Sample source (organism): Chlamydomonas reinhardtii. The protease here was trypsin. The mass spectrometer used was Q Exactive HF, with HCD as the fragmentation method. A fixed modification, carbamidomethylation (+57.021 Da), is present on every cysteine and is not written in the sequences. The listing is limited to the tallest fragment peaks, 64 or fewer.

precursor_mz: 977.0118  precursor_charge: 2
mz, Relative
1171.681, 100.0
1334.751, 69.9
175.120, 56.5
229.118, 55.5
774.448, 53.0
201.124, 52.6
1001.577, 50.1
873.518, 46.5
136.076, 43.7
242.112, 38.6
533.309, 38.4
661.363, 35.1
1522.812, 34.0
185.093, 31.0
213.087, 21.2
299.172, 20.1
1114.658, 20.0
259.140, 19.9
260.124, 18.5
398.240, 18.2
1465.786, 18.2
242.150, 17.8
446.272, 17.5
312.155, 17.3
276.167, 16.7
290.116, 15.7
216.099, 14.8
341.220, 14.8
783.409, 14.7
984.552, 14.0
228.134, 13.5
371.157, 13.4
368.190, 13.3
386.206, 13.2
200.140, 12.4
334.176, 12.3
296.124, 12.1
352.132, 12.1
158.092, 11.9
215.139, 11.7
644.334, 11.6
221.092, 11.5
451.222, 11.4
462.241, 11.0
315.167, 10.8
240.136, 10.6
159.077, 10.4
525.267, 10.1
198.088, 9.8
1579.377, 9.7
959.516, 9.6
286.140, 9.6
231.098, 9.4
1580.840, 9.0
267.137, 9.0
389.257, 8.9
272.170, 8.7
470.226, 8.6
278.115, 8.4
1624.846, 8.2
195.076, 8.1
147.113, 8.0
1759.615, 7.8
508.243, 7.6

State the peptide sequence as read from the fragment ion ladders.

Precursor: m/z 977.0118; charge: 2+; neutral mass: 1952.009 Da.

y series | from C-terminus | start H2O + H+ (19.018):
y1 175.120: +156.102 = R
y2 276.167: +101.047 = T
y3 389.257: +113.090 = L/I
y4 446.272: +57.015 = G
y5 533.309: +87.037 = S
y6 661.363: +128.054 = Q
y7 774.448: +113.085 = L/I
y8 873.518: +99.070 = V
y9 1001.577: +128.059 = Q
y10 1114.658: +113.081 = L/I
y11 1171.681: +57.023 = G
y12 1334.751: +163.070 = Y
y13 1465.786: +131.035 = M
y14 1522.812: +57.026 = G
What is left from the last y ion to MH+: 430.20 = residues left unassigned

That gives (430.20 Da)GMYGLQVLQSGLTR; these steps do not settle the rest. Leu and Ile weigh the same, so both are written L.

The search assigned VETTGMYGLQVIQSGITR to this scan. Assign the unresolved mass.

430.20: VETT, 430.206 by calculation
Peptide mass: 1952.004 Da (calculated).

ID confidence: 99%
Ions assigned:
imm. Y: 136.076
y1-NH3: 158.092
internal TG: 159.077
y1: 175.120
internal QS-H2O: 198.088
internal QV-CO: 200.140
a2: 201.124
internal ET-H2O: 213.087
internal IT: 215.139
internal QS: 216.099
internal YG: 221.092
internal QV: 228.134
b2: 229.118
internal ET: 231.098
internal TTG-H2O: 242.112
internal LQ: 242.150
y2-NH3: 259.140
internal TTG: 260.124
y2: 276.167
internal TGM: 290.116
internal GLQ: 299.172
b3-H2O: 312.155
internal YGL: 334.176
internal LQV: 341.220
internal GMY: 352.132
internal IQSG: 386.206
y3: 389.257
internal GLQV: 398.240
y4: 446.272
b5-H2O: 470.226
y5: 533.309
y6-NH3: 644.334
y6: 661.363
y7: 774.448
y8: 873.518
y9-NH3: 984.552
y9: 1001.577
y10: 1114.658
y11: 1171.681
y12: 1334.751
y13: 1465.786
y14: 1522.812